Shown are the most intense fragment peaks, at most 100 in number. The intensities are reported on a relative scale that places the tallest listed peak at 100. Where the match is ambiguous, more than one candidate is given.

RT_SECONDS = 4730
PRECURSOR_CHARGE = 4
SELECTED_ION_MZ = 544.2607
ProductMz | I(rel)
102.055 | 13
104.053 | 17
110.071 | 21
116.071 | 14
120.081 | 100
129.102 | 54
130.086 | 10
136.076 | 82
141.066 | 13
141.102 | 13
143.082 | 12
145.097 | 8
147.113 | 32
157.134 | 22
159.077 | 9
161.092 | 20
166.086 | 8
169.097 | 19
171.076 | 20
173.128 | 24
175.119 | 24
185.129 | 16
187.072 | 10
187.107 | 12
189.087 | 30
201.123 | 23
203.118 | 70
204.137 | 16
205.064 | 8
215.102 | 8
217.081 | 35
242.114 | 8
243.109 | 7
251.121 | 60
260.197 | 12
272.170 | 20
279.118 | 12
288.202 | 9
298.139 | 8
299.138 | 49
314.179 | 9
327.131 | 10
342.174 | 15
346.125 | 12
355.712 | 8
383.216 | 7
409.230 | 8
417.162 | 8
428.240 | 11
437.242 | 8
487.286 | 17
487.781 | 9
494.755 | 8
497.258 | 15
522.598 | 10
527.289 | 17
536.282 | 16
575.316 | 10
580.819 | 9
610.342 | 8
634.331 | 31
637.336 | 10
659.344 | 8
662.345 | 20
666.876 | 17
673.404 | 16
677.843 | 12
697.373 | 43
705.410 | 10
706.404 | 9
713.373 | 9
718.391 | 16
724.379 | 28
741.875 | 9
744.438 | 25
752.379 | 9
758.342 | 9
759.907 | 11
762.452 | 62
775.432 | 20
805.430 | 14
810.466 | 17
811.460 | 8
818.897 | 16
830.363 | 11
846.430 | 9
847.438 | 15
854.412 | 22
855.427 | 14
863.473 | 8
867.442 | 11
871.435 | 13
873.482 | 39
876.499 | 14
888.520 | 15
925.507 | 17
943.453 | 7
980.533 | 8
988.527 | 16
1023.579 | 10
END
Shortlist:
  FMSTADETMHNVISLNAHR (confidence 99%)
Calculated mass: 2173.0045 Da; Share of listed intensity explained: 24%; Cleavages seen: 11 of 18; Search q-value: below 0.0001; Order taken from the database: F1-M2, S3-T4, D6-M9, N11-V12, A17-H18
Fragment assignments: 102.06 (E immonium) | 104.05 (M immonium) | 110.07 (H immonium) | 120.08 (F immonium) | 175.12 (y1) | 251.12 (a2) | 279.12 (b2) | 346.13 (int DET) | 383.22 (y3) | 417.16 (int TADE) | 497.26 (y4) | 580.82 (y10^2) | 610.34 (y5) | 637.34 (y11-H2O^2) | 697.37 (y6) | 752.38 (y13-H2O^2) | 810.47 (y7) | 818.90 (y14^2) | 854.41 (y15^2) | 1023.58 (y9)

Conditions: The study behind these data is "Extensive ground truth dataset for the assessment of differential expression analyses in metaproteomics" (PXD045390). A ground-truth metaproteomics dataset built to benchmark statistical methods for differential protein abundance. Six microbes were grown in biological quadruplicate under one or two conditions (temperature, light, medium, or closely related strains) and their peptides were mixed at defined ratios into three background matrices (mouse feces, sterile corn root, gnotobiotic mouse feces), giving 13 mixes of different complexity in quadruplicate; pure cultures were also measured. Enzyme: trypsin. Fragmentation was carried out by HCD, with Orbitrap Exploris 480 as the instrument.